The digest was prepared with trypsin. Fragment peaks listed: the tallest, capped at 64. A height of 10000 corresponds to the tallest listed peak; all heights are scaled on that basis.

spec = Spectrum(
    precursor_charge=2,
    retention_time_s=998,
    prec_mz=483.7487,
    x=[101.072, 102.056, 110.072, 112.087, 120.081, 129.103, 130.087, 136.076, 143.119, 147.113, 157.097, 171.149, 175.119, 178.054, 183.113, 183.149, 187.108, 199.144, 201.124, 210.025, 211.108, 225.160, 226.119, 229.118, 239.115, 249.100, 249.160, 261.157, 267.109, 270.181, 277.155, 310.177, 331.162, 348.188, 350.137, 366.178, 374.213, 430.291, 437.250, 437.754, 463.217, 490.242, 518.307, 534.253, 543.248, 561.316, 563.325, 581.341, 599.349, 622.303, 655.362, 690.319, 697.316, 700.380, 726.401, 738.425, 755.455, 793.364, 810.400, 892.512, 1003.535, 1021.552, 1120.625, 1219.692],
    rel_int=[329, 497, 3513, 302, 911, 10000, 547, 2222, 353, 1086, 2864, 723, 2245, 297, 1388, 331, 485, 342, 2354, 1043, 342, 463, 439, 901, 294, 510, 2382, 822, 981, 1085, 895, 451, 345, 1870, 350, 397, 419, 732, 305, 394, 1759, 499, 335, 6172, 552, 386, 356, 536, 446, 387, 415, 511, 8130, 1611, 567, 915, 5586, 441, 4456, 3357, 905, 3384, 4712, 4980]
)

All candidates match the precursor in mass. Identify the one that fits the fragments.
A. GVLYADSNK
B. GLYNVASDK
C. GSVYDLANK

GVLYADSNK (A).

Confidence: 0.99
Peaks accounted for:
a2	129.10
y1-NH3	130.09
Imm-Y	136.08
y1	147.11
b2	157.10
LY-CO internal	249.16
y2	261.16
b3	270.18
LY internal	277.16
y3-NH3	331.16
y3	348.19
YAD internal	350.14
y4	463.22
y5	534.25
y6	697.32
y7	810.40